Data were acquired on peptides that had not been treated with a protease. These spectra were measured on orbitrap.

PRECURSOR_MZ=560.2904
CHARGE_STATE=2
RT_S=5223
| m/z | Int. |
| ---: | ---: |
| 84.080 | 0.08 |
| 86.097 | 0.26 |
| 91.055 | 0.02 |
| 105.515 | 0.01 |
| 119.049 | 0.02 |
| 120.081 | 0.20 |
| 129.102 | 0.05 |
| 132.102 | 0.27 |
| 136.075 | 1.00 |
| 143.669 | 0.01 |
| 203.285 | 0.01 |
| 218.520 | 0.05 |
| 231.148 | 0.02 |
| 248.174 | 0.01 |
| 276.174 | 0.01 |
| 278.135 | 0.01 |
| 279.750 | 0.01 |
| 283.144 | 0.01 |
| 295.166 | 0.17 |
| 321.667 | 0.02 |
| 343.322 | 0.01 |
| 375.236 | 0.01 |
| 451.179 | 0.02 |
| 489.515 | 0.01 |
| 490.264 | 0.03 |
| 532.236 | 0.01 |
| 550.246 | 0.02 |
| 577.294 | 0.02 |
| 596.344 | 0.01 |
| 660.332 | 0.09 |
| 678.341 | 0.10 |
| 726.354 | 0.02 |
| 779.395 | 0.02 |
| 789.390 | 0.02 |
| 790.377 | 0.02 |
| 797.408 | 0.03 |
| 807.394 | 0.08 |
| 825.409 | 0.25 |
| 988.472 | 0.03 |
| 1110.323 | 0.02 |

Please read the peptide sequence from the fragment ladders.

Precursor at m/z 560.2904 and 2+, hence neutral mass 1118.566 Da.

b ions: N-terminus first, starting mass one proton (1.007):
b2 276.174: +275.167 = a gap that may be F + K (this step gives no order)
b3 375.236: +99.062 = V
b4 490.264: +115.028 = D
b5 577.294: +87.030 = S
b6 678.341: +101.047 = T
b7 825.409: +147.068 = F
b8 988.472: +163.063 = Y
The whole peptide (MH+ - H2O) lies 113.09 above the last b ion, matching L/I

From these steps alone: [gap 275.167]VDSTFYL. L = Leu or Ile.

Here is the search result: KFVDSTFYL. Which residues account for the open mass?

Gap 275.167 -> KF (275.163)
The whole peptide comes to 1118.565 Da, against 1118.566 measured.

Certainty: near certain
Explained peaks: immonium K-NH3 at 84.080; immonium L/I at 86.097; immonium F at 120.081; y1 at 132.102; immonium Y at 136.075; a2 at 248.174; b2 at 276.174; y2 at 295.166; b3 at 375.236; internal DSTF at 451.179; b4 at 490.264; b5 at 577.294; b6-H2O at 660.332; b6 at 678.341; b7-H2O at 807.394; b7 at 825.409; b8 at 988.472